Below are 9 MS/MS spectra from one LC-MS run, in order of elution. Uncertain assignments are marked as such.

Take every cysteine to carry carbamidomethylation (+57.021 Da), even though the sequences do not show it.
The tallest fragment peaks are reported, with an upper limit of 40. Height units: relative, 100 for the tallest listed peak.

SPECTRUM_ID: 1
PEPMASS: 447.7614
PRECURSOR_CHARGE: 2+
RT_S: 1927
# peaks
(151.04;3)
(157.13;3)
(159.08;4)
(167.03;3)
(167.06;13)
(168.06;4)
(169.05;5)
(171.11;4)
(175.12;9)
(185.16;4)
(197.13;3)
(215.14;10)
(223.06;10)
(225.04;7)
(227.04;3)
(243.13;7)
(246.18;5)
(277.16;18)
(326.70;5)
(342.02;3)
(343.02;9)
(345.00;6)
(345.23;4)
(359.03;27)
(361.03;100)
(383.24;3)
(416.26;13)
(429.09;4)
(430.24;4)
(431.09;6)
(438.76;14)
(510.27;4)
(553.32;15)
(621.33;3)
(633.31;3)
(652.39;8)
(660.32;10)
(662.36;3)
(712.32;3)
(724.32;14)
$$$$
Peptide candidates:
  ELVHAAVR, probability 0.99
PTMs: none | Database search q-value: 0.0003 | Neutral mass: 893.508 Da
Labelled peaks:
m/z 175.12: y(1)
m/z 215.14: a(2)
m/z 243.13: b(2)
m/z 277.16: y(5)^2+
m/z 326.70: y(6)^2+
m/z 345.23: y(3)
m/z 383.24: y(7)^2+
m/z 416.26: y(4)
m/z 438.76: parent-H2O^2+
m/z 553.32: y(5)
m/z 621.33: b(6)
m/z 652.39: y(6)

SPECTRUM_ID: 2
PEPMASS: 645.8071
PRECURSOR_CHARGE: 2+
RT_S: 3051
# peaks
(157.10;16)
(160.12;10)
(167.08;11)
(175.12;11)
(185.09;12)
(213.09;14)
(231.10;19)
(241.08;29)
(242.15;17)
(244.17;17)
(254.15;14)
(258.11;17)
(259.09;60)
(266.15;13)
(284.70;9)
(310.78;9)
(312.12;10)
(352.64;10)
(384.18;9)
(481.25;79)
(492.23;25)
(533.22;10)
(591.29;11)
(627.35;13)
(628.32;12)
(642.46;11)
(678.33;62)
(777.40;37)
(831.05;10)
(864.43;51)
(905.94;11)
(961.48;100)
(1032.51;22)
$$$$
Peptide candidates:
  EEAPSVSVSEEK, probability 0.99
PTMs: none | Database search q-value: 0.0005 | Neutral mass: 1289.600 Da
Labelled peaks:
m/z 157.10: PS-CO internal
m/z 167.08: PS-H2O internal
m/z 185.09: PS internal
m/z 231.10: a(2)
m/z 241.08: b(2)-H2O
m/z 259.09: b(2)
m/z 312.12: b(3)-H2O
m/z 481.25: y(9)^2+
m/z 492.23: y(4)
m/z 591.29: y(5)
m/z 678.33: y(6)
m/z 777.40: y(7)
m/z 864.43: y(8)
m/z 961.48: y(9)
m/z 1032.51: y(10)

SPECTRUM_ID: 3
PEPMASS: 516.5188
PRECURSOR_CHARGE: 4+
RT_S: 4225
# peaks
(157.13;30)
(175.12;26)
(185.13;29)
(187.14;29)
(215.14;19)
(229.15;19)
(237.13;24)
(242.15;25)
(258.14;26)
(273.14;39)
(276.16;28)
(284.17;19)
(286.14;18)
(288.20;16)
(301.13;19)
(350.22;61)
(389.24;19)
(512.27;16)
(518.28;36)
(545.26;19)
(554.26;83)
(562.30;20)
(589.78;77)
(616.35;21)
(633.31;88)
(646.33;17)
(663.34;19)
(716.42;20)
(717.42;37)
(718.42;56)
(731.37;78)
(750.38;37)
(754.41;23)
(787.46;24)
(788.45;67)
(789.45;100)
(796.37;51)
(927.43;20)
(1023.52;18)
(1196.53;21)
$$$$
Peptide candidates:
  LAQSSALTIAGGGDTDHAIHK, probability 0.90
PTMs: none | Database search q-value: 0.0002 | Neutral mass: 2062.046 Da
Labelled peaks:
m/z 157.13: a(2)
m/z 185.13: b(2)
m/z 242.15: IAG internal
m/z 284.17: y(2)
m/z 512.27: parent-NH3^4+
m/z 545.26: y(11)-H2O^2+
m/z 554.26: y(11)^2+
m/z 589.78: y(12)^2+
m/z 754.41: b(8)-H2O

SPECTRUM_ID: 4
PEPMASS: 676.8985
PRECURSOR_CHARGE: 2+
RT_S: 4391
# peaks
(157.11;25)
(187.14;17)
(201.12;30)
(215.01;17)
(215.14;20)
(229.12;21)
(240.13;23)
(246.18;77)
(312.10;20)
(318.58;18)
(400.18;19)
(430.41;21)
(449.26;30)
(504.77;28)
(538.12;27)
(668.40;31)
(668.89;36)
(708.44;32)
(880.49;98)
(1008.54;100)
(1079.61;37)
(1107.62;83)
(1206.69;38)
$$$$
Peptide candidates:
  RPIEIVGDQVVK, probability 0.90
PTMs: none | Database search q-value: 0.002 | Neutral mass: 1351.782 Da
Labelled peaks:
m/z 246.18: y(2)
m/z 400.18: VGDQ internal
m/z 504.77: b(9)^2+
m/z 708.44: b(6)
m/z 880.49: b(8)
m/z 1008.54: b(9)
m/z 1079.61: a(10)
m/z 1107.62: b(10)
m/z 1206.69: b(11)

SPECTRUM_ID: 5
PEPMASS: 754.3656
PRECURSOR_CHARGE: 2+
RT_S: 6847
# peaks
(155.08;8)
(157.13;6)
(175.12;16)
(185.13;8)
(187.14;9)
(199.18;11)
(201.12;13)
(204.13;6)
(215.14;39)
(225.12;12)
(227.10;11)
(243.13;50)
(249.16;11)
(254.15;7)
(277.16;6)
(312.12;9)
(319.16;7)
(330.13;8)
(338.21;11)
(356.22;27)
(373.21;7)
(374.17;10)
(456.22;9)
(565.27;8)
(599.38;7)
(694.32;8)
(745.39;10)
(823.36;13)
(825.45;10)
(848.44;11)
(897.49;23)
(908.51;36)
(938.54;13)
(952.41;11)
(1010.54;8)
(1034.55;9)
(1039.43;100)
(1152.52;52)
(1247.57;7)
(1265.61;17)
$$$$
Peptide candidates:
  ELLISEEEFNER, probability 0.99
PTMs: none | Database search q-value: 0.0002 | Neutral mass: 1506.717 Da
Labelled peaks:
m/z 175.12: y(1)
m/z 201.12: IS internal
m/z 215.14: a(2)
m/z 225.12: b(2)-H2O
m/z 243.13: b(2)
m/z 338.21: b(3)-H2O
m/z 356.22: b(3)
m/z 565.27: y(4)
m/z 694.32: y(5)
m/z 823.36: y(6)
m/z 952.41: y(7)
m/z 1039.43: y(8)
m/z 1152.52: y(9)
m/z 1247.57: y(10)-H2O
m/z 1265.61: y(10)

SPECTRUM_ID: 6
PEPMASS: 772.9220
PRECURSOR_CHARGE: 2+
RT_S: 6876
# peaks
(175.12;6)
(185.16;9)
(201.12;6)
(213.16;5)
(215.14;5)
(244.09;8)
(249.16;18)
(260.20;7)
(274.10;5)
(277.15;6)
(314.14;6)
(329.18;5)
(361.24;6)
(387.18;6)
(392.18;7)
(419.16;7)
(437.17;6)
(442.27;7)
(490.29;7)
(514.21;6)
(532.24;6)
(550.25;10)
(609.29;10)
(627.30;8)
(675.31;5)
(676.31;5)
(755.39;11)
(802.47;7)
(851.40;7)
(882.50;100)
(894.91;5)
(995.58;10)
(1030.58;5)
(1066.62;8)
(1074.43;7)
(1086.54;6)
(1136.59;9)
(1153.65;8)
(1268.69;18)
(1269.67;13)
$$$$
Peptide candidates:
  IYDSALPLTEAPVR, probability 0.99
PTMs: none | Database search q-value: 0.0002 | Neutral mass: 1543.829 Da
Labelled peaks:
m/z 175.12: y(1)
m/z 215.14: LT internal
m/z 249.16: a(2)
m/z 274.10: DSA internal
m/z 277.15: b(2)
m/z 387.18: DSAL internal
m/z 392.18: b(3)
m/z 437.17: YDSA internal
m/z 442.27: y(4)
m/z 532.24: b(5)-H2O
m/z 550.25: b(5)
m/z 882.50: y(8)
m/z 995.58: y(9)
m/z 1066.62: y(10)
m/z 1153.65: y(11)
m/z 1268.69: y(12)

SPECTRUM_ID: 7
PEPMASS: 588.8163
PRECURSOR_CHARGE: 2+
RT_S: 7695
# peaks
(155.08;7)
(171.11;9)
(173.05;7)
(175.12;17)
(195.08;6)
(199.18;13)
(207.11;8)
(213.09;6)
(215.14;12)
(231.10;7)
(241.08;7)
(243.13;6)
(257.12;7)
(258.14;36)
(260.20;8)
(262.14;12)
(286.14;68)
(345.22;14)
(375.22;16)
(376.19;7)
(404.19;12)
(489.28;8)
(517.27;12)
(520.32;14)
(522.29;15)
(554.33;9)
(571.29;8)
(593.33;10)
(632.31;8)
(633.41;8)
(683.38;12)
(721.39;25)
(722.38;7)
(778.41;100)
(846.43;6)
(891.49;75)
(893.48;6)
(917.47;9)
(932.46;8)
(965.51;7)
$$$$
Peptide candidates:
  DGILGGAAFLDK, probability 0.99
PTMs: none | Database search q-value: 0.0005 | Neutral mass: 1175.618 Da
Labelled peaks:
m/z 171.11: GI internal
m/z 173.05: b(2)
m/z 257.12: GGAA internal
m/z 258.14: a(3)
m/z 262.14: y(2)
m/z 286.14: b(3)
m/z 375.22: y(3)
m/z 522.29: y(4)
m/z 593.33: y(5)
m/z 721.39: y(7)
m/z 778.41: y(8)
m/z 891.49: y(9)

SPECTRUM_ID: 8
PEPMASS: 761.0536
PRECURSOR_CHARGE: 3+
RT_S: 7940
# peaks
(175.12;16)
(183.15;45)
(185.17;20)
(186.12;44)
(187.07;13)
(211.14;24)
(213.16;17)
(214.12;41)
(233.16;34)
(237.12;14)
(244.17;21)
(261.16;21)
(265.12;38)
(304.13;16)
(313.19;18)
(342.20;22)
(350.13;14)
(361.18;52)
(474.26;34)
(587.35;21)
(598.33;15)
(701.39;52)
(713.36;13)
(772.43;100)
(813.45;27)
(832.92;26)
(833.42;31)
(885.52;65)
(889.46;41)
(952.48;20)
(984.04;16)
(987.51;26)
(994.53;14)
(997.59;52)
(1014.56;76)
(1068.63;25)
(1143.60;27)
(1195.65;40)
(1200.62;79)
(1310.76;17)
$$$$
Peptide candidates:
  EYPILGVCLGHQSIGYAFGAK picked at isotope +1, probability 0.70
  something else, probability 0.30
Neutral mass: 2280.139 Da (M+1 peak)
Labelled peaks:
m/z 265.12: a(2)
m/z 598.33: b(5)-H2O
m/z 713.36: y(7)
m/z 772.43: b(7)
m/z 832.92: y(16)^2+
m/z 833.42: y(16)^2+ iso1
m/z 889.46: y(17)^2+
m/z 994.53: y(19)^2+

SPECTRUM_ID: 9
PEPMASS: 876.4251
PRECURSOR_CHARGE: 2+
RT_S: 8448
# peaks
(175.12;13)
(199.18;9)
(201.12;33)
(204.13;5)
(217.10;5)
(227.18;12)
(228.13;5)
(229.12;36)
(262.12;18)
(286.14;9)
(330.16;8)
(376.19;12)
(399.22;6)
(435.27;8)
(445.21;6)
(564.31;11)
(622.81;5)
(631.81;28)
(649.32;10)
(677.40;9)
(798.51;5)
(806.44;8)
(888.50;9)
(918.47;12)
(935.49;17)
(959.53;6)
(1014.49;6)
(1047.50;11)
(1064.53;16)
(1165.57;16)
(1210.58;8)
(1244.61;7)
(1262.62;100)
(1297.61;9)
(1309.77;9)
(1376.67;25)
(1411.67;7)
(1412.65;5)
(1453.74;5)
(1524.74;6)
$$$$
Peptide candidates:
  DLFNPTEEEIEFLR, probability 0.99
PTMs: none | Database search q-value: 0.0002 | Neutral mass: 1750.836 Da
Labelled peaks:
m/z 175.12: y(1)
m/z 201.12: a(2)
m/z 229.12: b(2)
m/z 262.12: FN internal
m/z 376.19: b(3)
m/z 435.27: y(3)
m/z 564.31: y(4)
m/z 622.81: y(10)-H2O^2+
m/z 631.81: y(10)^2+
m/z 677.40: y(5)
m/z 806.44: y(6)
m/z 935.49: y(7)
m/z 1047.50: y(8)-NH3
m/z 1064.53: y(8)
m/z 1165.57: y(9)
m/z 1244.61: y(10)-H2O
m/z 1262.62: y(10)
m/z 1376.67: y(11)

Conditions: Organism of origin: Aquifex aeolicus. Sample conditions: strain: VF5; material: cells; medium: SME mineral medium with thiosulfate under H2/CO2; time: late exponential phase; extract: total protein extract (5% SDS), S-Trap digestion. The digestion used trypsin. The instrument was Q Exactive, and the fragmentation method was HCD.